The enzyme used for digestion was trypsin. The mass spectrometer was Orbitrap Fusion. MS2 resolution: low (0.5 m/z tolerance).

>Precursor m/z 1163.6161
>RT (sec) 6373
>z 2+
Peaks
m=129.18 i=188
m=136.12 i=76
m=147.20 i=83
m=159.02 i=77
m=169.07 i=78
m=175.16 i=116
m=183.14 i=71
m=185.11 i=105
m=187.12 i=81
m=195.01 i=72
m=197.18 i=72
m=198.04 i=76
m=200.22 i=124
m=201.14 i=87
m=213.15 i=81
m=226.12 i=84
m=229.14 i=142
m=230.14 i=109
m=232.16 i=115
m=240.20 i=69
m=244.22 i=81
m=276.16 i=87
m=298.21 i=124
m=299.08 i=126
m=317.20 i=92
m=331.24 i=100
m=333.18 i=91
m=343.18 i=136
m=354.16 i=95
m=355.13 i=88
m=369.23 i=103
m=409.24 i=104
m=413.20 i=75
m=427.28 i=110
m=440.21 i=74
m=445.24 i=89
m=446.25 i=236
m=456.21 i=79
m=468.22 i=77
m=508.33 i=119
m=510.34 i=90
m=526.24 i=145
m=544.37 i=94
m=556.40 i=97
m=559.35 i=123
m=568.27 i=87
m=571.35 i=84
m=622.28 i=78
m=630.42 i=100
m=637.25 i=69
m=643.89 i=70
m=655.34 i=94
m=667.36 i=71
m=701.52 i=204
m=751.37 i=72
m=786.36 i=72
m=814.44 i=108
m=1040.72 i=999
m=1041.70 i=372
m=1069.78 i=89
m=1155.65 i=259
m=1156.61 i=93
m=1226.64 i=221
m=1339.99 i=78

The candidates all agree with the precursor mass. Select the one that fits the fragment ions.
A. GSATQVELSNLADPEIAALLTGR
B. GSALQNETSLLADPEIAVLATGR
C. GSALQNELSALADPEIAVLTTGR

GSATQVELSNLADPEIAALLTGR, labeled A.

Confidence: confident
Interpreted peaks: 175.16 y(1), 232.16 y(2), 333.18 y(3), 446.25 y(4), 559.35 y(5), 630.42 y(6), 701.52 y(7), 814.44 y(8), 1040.72 y(10), 1155.65 y(11), 1226.64 y(12), 317.20 b(4), 445.24 b(5), 544.37 b(6), 786.36 b(8), 198.04 b(3)-H2O, 299.08 b(4)-H2O, 427.28 b(5)-H2O, 526.24 b(6)-H2O, 655.34 b(7)-H2O, 1041.70 y(10) M+1, 1156.61 y(11) M+1